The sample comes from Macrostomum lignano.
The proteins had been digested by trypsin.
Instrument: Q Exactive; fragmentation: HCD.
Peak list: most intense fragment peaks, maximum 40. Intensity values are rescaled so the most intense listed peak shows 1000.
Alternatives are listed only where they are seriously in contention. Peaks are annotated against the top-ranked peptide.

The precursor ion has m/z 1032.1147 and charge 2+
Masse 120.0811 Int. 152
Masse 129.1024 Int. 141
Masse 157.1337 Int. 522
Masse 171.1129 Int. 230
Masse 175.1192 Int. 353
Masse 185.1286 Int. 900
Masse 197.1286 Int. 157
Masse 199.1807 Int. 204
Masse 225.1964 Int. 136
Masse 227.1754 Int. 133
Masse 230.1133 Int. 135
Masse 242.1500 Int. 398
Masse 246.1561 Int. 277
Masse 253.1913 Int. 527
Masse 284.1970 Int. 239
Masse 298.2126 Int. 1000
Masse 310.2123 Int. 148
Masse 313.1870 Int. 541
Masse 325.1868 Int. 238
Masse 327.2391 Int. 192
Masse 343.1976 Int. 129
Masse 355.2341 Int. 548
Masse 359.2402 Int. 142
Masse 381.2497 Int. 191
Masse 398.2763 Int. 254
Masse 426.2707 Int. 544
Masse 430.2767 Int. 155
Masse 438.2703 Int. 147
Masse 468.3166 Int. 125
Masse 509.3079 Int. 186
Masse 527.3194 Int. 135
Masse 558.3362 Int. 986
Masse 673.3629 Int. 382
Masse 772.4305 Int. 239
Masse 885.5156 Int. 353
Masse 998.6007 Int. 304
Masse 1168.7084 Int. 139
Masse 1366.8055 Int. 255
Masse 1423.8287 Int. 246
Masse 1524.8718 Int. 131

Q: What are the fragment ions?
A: 298.2126 b3; 558.3362 y5; 185.1286 b2; 355.2341 internal AILG; 313.1870 internal QAL; 157.1337 a2; 242.1500 internal LGA; 673.3629 y6; 885.5156 y8; 175.1192 y1; 998.6007 y9; 246.1561 y2; 1366.8055 y13; 1423.8287 y14; 772.4305 y7; 284.1970 internal ILG; 171.1129 internal LG; 199.1807 internal IL-CO; 430.2767 y4; 359.2402 y3; 1168.7084 y11; 230.1133 internal GAT; 227.1754 internal IL; 1524.8718 y15; 343.1976 internal LGAT; 468.3166 b5

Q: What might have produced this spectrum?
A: LAILGATGPTGLLLVDQALAR [firm]

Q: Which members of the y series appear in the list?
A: y1, y2, y3, y4, y5, y6, y7, y8, y9, y11, y13, y14 and y15.

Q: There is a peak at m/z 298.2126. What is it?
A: mz=298.2126; ion=b3; description=the first 3 residues (LAI), charge 1+

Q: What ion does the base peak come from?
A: Peak at m/z 298.2126, assigned b3: the first 3 residues (LAI), charge 1+.